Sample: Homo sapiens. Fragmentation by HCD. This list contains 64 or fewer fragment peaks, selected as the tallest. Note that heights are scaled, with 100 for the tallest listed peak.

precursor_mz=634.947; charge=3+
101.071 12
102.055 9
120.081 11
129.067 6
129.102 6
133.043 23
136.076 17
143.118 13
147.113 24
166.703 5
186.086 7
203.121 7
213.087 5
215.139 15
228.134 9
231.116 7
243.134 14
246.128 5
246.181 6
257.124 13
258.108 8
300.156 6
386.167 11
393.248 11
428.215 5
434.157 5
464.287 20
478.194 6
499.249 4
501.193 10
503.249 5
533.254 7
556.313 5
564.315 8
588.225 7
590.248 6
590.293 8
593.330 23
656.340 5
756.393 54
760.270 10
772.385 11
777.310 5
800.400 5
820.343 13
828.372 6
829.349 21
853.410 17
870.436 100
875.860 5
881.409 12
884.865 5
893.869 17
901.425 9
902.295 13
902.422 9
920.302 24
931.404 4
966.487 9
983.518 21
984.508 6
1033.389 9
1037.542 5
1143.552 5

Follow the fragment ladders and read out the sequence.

The precursor, m/z 634.947 with charge state 3+, has neutral mass 1901.819 Da.

In the y series, reading runs from the C-terminus and begins at water plus a proton (19.018):
y1 147.113: +128.095 = K
y2 246.181: +99.068 = V
y3 393.248: +147.067 = F
y4 464.287: +71.039 = A
y5 593.330: +129.043 = E
y6 756.393: +163.063 = Y
y7 870.436: +114.043 = N
y8 983.518: +113.082 = L/I
y9 1143.552: +160.034 = C(+57.02)
Beyond the last y ion, up to the whole peptide (MH+): 759.27 = a gap, left open

From a start of one proton (1.007), the b ions read from the N-terminal end:
b? 129.067: +128.060 = perhaps Q, or A + G (order unknown)
b? 257.124: +128.057 = Q
b? 386.167: +129.043 = E
b? 501.193: +115.026 = D
b? 588.225: +87.032 = S
b? 760.270: +172.045 = perhaps D + G (order unknown)
b? 920.302: +160.032 = C(+57.02)
b? 1033.389: +113.087 = L/I

Together the steps give {128.060}QEDS{172.045}C(+57.02)LNYEAFVK, with each open stretch written as its mass. Mass does not tell L from I, so L stands for either.

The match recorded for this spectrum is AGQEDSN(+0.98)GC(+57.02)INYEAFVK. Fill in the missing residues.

128.060 Da is AG, whose residues add up to 128.059.
172.045 Da is N(+0.98)G, whose residues add up to 172.048.
Calculated mass 1901.810 Da; observed 1901.819 Da.

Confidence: 99%
Marked peaks: 101.071 (a_2) | 102.055 (immonium E) | 120.081 (immonium F) | 129.067 (b_2) | 129.102 (y_1-H2O) | 133.043 (immonium C(cam)) | 136.076 (immonium Y) | 147.113 (y_1) | 186.086 (int GQ) | 228.134 (int IN) | 246.181 (y_2) | 257.124 (b_3) | 258.108 (int QE) | 386.167 (b_4) | 393.248 (y_3) | 464.287 (y_4) | 478.194 (int NYEA) | 501.193 (b_5) | 588.225 (b_6) | 593.330 (y_5) | 756.393 (y_6) | 760.270 (b_8) | 853.410 (y_7-NH3) | 870.436 (y_7) | 902.295 (b_9-H2O) | 920.302 (b_9) | 966.487 (y_8-NH3) | 983.518 (y_8) | 1033.389 (b_10) | 1143.552 (y_9)